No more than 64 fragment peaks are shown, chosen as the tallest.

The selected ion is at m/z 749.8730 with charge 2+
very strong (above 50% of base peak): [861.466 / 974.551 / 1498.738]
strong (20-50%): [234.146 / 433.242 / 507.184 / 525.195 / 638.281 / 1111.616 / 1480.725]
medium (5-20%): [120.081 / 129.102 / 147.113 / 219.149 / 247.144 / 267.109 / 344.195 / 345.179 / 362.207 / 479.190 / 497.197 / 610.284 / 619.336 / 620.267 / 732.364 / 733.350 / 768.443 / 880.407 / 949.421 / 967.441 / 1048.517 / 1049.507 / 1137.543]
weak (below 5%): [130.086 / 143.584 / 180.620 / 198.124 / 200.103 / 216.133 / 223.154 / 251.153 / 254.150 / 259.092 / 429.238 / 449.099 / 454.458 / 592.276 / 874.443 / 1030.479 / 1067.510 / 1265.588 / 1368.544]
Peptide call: EEEHILESVAQSK
Confidence: 0.99
Precursor error: +0.2 ppm | Explained intensity: 80% | Cleavages seen: 10 of 12 | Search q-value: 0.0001 | Precursor neutral mass: 1497.731 Da | Residues the ladder does not order: L6-E7
Annotation: y1-18 at 129.102; y1-17 at 130.086; y1 at 147.113; AQ internal at 200.103; y2-18 at 216.133; HI-28 internal at 223.154; y2 at 234.146; HI internal at 251.153; b2 at 259.092; EH internal at 267.109; y3-18 at 344.195; y3-17 at 345.179; y3 at 362.207; LESV internal at 429.238; y4 at 433.242; a4 at 497.197; b4-18 at 507.184; b4 at 525.195; a5 at 610.284; y6 at 619.336; b5-18 at 620.267; b5 at 638.281; b6-18 at 733.350; y8 at 861.466; b7 at 880.407; b8-18 at 949.421; b8 at 967.441; y9 at 974.551; y10 at 1111.616; b10 at 1137.543; b11 at 1265.588; prec at 1498.738

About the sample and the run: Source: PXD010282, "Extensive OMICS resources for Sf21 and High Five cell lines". Organisms in this study: Spodoptera frugiperda and Trichoplusia ni. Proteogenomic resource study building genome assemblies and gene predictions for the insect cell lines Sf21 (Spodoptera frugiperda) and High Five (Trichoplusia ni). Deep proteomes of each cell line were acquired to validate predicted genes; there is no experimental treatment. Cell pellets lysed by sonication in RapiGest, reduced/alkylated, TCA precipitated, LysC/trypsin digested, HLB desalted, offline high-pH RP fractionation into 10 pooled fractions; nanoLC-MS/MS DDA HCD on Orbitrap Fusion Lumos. Recorded for this sample: strain: High Five; material: cells; extract: tryptic peptides, high pH reversed-phase prefractionated; method: MaxQuant Andromeda peak list, HCD FTMS. Proteolysis: trypsin. Fragments with a clear isotope pattern were recalculated as singly charged ions.